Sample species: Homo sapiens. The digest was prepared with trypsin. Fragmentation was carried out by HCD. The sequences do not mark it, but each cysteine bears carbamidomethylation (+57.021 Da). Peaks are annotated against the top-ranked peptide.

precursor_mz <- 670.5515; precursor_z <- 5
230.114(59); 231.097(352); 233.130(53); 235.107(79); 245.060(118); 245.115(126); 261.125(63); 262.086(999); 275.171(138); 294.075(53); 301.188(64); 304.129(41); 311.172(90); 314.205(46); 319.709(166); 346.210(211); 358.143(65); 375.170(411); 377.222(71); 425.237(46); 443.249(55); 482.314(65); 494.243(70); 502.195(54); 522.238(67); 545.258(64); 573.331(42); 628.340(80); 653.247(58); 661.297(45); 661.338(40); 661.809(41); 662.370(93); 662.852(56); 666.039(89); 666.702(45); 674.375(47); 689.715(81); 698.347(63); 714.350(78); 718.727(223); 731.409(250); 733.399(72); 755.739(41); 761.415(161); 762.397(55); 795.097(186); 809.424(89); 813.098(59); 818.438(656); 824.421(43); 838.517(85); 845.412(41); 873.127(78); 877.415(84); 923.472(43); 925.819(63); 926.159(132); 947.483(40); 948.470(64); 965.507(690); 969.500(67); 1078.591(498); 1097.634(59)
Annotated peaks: b3 at 314.205, y5++ at 319.709, y6++ at 377.222, b4-H2O at 425.237, b4 at 443.249, y4 at 482.314, y16+++ at 628.340, y17+++ at 666.039, y18+++ at 689.715, b7-H2O at 714.350, y19+++ at 718.727, y20+++ at 761.415, y21+++ at 795.097, y23+++ at 873.127, b8-H2O at 877.415, y25+++ at 925.819, y25+++ 13C at 926.159, y26+++ at 969.500
Match: LVTEMGTYATQSALSSSRPTKKEEDRPPLR
Assignment confidence: 90%
Other possibilities: n/a
PTMs: none | Chemical formula: C142H238N42O49S | Calculated mass: 3347.7144 Da | Mass error: +2.0 ppm | Explained intensity: 21% | Bond coverage: 13 of 29 | Measured neutral mass: 3347.721 Da | Order not fixed by the main ion series: L1-T3, G6-T7, Y8-A9, S15-E24, P27-R30